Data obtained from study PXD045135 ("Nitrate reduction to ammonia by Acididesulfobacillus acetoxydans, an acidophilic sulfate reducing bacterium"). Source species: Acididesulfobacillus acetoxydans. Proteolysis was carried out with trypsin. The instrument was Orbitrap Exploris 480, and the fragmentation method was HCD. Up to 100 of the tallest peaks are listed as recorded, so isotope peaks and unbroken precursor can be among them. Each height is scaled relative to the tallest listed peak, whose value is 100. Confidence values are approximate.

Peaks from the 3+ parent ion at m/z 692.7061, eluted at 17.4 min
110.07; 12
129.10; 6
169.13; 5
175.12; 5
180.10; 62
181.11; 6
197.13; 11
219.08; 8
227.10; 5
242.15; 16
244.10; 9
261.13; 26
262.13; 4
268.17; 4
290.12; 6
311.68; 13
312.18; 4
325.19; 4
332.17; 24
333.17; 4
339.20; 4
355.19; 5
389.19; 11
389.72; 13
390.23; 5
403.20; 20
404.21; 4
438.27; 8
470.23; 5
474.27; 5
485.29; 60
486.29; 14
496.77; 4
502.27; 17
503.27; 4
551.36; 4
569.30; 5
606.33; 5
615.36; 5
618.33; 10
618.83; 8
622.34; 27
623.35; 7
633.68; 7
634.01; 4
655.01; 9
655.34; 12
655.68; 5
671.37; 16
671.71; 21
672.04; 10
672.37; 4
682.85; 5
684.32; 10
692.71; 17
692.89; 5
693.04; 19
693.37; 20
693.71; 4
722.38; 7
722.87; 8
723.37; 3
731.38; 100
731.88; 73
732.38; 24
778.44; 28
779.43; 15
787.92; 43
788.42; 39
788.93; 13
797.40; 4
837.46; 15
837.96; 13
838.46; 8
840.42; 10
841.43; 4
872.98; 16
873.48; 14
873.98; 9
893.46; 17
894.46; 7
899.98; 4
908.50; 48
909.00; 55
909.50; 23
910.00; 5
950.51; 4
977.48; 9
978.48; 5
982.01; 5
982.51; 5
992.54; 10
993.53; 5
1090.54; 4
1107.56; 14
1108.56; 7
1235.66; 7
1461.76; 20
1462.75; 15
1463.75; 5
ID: IM(+15.99)AAVLPEKDVDGVHPVNR
Est. probability: 99%
Lower-ranked matches: none
Modified residues: oxidation on M2 | Elemental formula: C90H150N26O28S | Monoisotopic mass: 2075.0834 Da | Precursor error: +6.3 ppm | Intensity explained: 85% | Backbone bonds with an ion: 15 of 18 | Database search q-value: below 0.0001 | Organism: Acididesulfobacillus acetoxydans | Precursor neutral mass: 2075.096 Da
Marked peaks:
ion	m/z
Imm-H	110.07
y1	175.12
b2-CH4SO	197.13
internal M(+15.99)A	219.08
internal PE	227.10
internal AAV	242.15
b2	261.13
b2 13C	262.13
b3-CH4SO	268.17
internal M(+15.99)AA	290.12
y5^2+	311.68
y5^2+ 13C	312.18
b3	332.17
b3 13C	333.17
b4-CH4SO	339.20
internal M(+15.99)AAV	389.19
y7^2+	389.72
b4	403.20
b4 13C	404.21
b5-CH4SO	438.27
internal PEKD	470.23
a5	474.27
y4	485.29
y4 13C	486.29
y9^2+	496.77
b5	502.27
b5 13C	503.27
b6-CH4SO	551.36
internal PEKDV	569.30
b6	615.36
y11^2+	618.33
y11^2+ 13C	618.83
y5	622.34
y5 13C	623.35
y18^3+	655.01
y18^3+ 13C	655.34
y18^3+ 13C2	655.68
parent-CH4SO^3+	671.37
parent-CH4SO^3+ 13C	671.71
parent-CH4SO^3+ 13C2	672.04
parent-CH4SO^3+ 13C3	672.37
y12^2+	682.85
internal PEKDVD	684.32
parent^3+	692.71
y13-H2O^2+	722.38
y13-NH3^2+	722.87
y13-NH3^2+ 13C	723.37
y13^2+	731.38
y13^2+ 13C	731.88
y13^2+ 13C2	732.38
y7	778.44
y7 13C	779.43
y14^2+	787.92
y14^2+ 13C	788.42
y14^2+ 13C2	788.93
y15^2+	837.46
y15^2+ 13C	837.96
y15^2+ 13C2	838.46
y16^2+	872.98
y16^2+ 13C	873.48
y16^2+ 13C2	873.98
y8	893.46
y8 13C	894.46
y17-NH3^2+	899.98
y17^2+	908.50
y17^2+ 13C	909.00
y17^2+ 13C2	909.50
y17^2+ 13C3	910.00
y18^2+	982.01
y18^2+ 13C	982.51
y9	992.54
y9 13C	993.53
y10-NH3	1090.54
y10	1107.56
y10 13C	1108.56
y11	1235.66
y13	1461.76
y13 13C	1462.75
y13 13C2	1463.75